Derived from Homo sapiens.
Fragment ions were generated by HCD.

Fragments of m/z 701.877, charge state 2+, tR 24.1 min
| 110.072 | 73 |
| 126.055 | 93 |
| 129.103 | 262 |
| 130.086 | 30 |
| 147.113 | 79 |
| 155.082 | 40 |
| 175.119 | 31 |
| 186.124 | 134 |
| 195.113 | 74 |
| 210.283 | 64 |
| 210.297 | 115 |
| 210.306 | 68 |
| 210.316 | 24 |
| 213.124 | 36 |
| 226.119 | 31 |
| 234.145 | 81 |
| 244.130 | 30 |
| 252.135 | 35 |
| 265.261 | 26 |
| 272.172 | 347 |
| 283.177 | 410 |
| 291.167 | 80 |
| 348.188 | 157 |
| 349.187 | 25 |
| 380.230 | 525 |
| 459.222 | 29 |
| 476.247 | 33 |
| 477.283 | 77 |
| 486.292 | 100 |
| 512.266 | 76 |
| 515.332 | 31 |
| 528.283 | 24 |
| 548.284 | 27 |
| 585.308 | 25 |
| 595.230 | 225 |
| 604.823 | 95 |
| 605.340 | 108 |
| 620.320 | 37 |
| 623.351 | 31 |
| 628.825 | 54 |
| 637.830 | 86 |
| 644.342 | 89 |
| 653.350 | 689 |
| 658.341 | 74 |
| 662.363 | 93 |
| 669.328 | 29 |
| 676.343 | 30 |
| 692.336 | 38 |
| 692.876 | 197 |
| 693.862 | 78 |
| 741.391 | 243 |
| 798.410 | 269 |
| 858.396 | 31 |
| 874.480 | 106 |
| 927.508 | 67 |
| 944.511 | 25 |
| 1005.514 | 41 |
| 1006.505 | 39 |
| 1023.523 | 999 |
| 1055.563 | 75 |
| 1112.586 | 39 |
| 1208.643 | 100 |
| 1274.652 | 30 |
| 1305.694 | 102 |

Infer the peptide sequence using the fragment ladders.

For the precursor at m/z 701.877 in charge state 2+, the neutral mass is 1401.739 Da.

y ions, from the C-terminus, starting at water plus a proton (19.018):
y1 147.113: +128.095 = K
y2 234.145: +87.032 = S
y3 291.167: +57.022 = G
y4 348.188: +57.021 = G
y5 476.247: +128.059 = Q
y7 644.342: +168.095 = perhaps A + P (order unknown)
y8 741.391: +97.049 = P
y9 798.410: +57.019 = G
y11 1023.523: +225.113 = perhaps P + Q (order unknown)
y13 1208.643: +185.120 = perhaps G + K (order unknown)
y14 1305.694: +97.051 = P
From: last y ion; to: whole peptide (MH+); difference: 97.05 = P

The b ladder begins at 1.007 (a proton) and is read from the N-terminus:
b2 195.113: +194.106 = a gap consistent with P + P
b3 252.135: +57.022 = G
b4 380.230: +128.095 = K
b5 477.283: +97.053 = P
b6 605.340: +128.057 = Q
b7 662.363: +57.023 = G
b ion 927.508: +265.145 = perhaps H + K (order unknown)
b ion 1055.563: +128.055 = Q
b ion 1112.586: +57.023 = G
From the end of the b ladder to the whole peptide (MH+, less water): 272.15 = an open gap

These singly charged ions give only part of the sequence: PPGKPQGP[168.095 Da]QGGSK.

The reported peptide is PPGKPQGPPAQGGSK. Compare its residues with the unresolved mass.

Gap 168.095 -> PA (168.090)
Total: 1401.736 Da calculated, 1401.739 Da from the precursor.

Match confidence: 99%
Fragment annotation: y1-18 at 129.10, y1-17 at 130.09, y1 at 147.11, int. PG at 155.08, int. GK at 186.12, b2 at 195.11, int. PQ at 226.12, y2 at 234.15, b3 at 252.14, int. PGK at 283.18, y3 at 291.17, y4 at 348.19, b4 at 380.23, y5-17 at 459.22, y5 at 476.25, b5 at 477.28, y11^2 at 512.27, b11^2 at 528.28, b12-17^2 at 548.28, b13^2 at 585.31, y13^2 at 604.82, b6 at 605.34, b14^2 at 628.83, y7 at 644.34, y14^2 at 653.35, b7 at 662.36, parent-18^2 at 692.88, y8 at 741.39, y9 at 798.41, b10 at 927.51, y11-18 at 1005.51, y11-17 at 1006.51, y11 at 1023.52, b11 at 1055.56, b12 at 1112.59, y13 at 1208.64, y14 at 1305.69